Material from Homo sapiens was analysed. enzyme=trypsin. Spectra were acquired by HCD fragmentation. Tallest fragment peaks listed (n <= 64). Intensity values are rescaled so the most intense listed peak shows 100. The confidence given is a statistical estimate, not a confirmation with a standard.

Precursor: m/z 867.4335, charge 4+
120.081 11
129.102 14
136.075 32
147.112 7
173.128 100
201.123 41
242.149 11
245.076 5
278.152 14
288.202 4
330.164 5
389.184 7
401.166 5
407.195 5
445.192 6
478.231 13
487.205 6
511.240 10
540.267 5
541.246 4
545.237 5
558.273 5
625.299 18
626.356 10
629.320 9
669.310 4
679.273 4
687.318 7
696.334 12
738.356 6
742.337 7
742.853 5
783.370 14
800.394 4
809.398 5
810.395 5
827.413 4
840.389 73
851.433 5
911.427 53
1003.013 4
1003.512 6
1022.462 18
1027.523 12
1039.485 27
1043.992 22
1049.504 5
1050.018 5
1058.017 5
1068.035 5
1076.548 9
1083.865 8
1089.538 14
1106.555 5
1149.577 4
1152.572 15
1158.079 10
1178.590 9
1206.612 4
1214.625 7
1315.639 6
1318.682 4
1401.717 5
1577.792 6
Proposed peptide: TVEDLELNIKYSTAKNANFYLQAGSAFAEMK - very strong, 99%
Mods: none; Elemental formula: C155H240N38O50S; Monoisotopic mass: 3465.7126 Da; Mass error: -2.2 ppm; From protein: Polyunsaturated fatty acid lipoxygenase ALOX15B (ALOX15B, O15296); Position in protein: 166-196; Observed mass: 3465.705 Da
Peak assignments:
173.128 a2
840.389 y8
911.427 y9
201.123 b2
136.075 imm(Y)
1039.485 y10
625.299 y5
1022.462 y10-NH3
1152.572 y11
1089.538 y29^3
783.370 y7
129.102 y1-H2O
278.152 y2
478.231 y4
696.334 y6
1027.523 b9
120.081 imm(F)
242.149 LQ internal
1158.079 b20^2
511.240 y10-H2O^2
1076.548 b19^2
147.112 y1
1214.625 b21^2
389.184 y3-H2O
687.318 b6
1003.512 b18^2 isotope
487.205 EDLE internal
1577.792 b14
445.192 b4
1315.639 y12
540.267 b5-H2O
245.076 ED internal
330.164 b3
407.195 y3
1068.035 b19-NH3^2
558.273 b5
1003.013 b18^2
800.394 b7
1318.682 b11
669.310 b6-H2O